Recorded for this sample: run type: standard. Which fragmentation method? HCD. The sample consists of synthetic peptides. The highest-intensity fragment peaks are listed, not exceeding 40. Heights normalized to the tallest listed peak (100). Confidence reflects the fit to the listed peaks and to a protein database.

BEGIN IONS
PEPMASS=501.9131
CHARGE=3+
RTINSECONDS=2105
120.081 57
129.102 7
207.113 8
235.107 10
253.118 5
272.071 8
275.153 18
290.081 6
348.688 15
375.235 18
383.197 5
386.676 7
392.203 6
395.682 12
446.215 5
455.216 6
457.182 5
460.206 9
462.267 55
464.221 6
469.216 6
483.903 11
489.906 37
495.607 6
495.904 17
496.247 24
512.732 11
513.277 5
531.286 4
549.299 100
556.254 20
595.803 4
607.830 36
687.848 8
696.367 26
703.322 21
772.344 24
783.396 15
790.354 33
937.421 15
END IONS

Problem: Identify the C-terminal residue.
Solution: Arginine (R).

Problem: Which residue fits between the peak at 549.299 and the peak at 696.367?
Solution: Difference 147.068, in line with phenylalanine (F) (residue mass 147.068).

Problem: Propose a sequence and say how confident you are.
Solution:
  EC[Carbamidomethyl]GKVFSFSSSLR (confident)

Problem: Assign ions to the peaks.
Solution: y3 375.235 | y4 462.267 | y5 549.299 | y5^2 275.153 | y6 696.367 | y6^2 348.688 | y7 783.396 | y7^2 392.203 | y11^2 607.830 | y12^2 687.848 | b2 290.081 | y5-H2O 531.286 | y7-H2O^2 383.197 | b2-H2O 272.071 | b4-H2O 457.182 | b5-H2O 556.254 | b6-H2O 703.322 | b7-H2O 790.354 | b7-H2O^2 395.682 | b8-H2O 937.421 | b8-H2O^2 469.216 | b9-H2O^2 512.732 | internal FS-CO 207.113 | internal FS 235.107 | imm. F 120.081

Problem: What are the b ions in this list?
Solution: b2.

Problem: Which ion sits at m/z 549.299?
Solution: What appears at m/z 549.299 is y5, namely the last 5 residues (SSSLR), charge 1+.

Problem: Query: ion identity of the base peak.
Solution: At m/z 549.299 the ion is y5, which denotes the last 5 residues (SSSLR), charge 1+.

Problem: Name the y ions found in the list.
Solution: y3, y4, y5, y6, y7, y11 and y12.